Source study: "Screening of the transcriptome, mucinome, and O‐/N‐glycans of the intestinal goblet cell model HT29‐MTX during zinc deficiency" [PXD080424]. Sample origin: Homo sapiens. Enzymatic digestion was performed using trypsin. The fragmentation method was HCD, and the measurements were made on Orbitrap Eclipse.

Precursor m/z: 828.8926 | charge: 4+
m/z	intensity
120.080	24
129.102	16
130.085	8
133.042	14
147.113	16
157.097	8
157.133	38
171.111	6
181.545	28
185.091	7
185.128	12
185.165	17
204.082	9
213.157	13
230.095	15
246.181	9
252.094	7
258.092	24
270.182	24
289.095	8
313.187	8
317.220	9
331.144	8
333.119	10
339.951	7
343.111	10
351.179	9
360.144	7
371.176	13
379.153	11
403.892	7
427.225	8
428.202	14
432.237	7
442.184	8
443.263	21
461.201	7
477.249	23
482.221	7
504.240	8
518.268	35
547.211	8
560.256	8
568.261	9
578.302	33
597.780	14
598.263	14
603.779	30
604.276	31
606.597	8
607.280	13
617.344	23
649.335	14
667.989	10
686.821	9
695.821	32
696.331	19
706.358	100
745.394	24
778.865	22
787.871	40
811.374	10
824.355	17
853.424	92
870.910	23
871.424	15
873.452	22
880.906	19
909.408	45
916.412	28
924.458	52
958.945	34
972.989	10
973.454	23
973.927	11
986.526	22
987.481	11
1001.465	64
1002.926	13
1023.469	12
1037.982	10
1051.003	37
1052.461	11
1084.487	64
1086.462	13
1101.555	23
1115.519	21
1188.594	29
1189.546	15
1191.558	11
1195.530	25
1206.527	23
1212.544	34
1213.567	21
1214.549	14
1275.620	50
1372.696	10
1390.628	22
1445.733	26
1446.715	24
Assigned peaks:
147.11	y1+ +K
246.18	y2+ +V
317.22	y3+ +A
477.25	y4+ +C(+57.02)
578.30	y5+ +T
649.34	y6+ +A
706.36	y7+ +G
853.42	y8+ +F
924.46	y9+ +A
1084.49	y10+ +C(+57.02)
1212.54	y11+ +Q
185.13	b2+ +AI
1191.56	b11+
695.82	b13++ +QA
787.87	b15++ +PS
916.41	b17++ +PC(+57.02)
1001.47	b19++ +LG
667.99	b19+++
1051.00	b20++ +V
129.10	y1-H2O+
130.09	y1-NH3+
1195.53	y11-NH3+
597.78	y11-H2O++
598.26	y11-NH3++
617.34	b6-NH3+
745.39	b7-NH3+
686.82	b13-H2O++
778.87	b15-H2O++
157.13	a2+
157.10	int GV
171.11	int LG
185.09	int PS
230.10	int PC(+57.02)-CO
258.09	int PC(+57.02)
289.10	int QC(+57.02)
313.19	int PSK
331.14	int C(+57.02)LG
371.18	int PC(+57.02)L
120.08	imm F
133.04	imm C(cam)
Top candidate: AIPSKHQGPC(+57.02)DQAPSPC(+57.02)LGVQC(+57.02)AFGATC(+57.02)AVK
How sure: 99%
Mods: carbamidomethylation on C10, carbamidomethylation on C17, carbamidomethylation on C22 and carbamidomethylation on C28; Chemical formula: C139H222N42O44S4; Calculated mass: 3311.5308 Da; Share of listed intensity explained: 50%; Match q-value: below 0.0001; Source protein: Agrin (AGRN, O00468); Order not fixed by the main ion series: A1-I2, P3-D11, Q12-A13, P14-S15, P16-C17, L18-G19
Looks chimeric with: VIGLSSDLQQVGGASAR, charge 2, m/z 829.45; its peaks: b3+ 270.18, y6+ 518.27, y9+ 873.45, y12+ 1188.59, y13+ 1275.62, y15+ 1445.73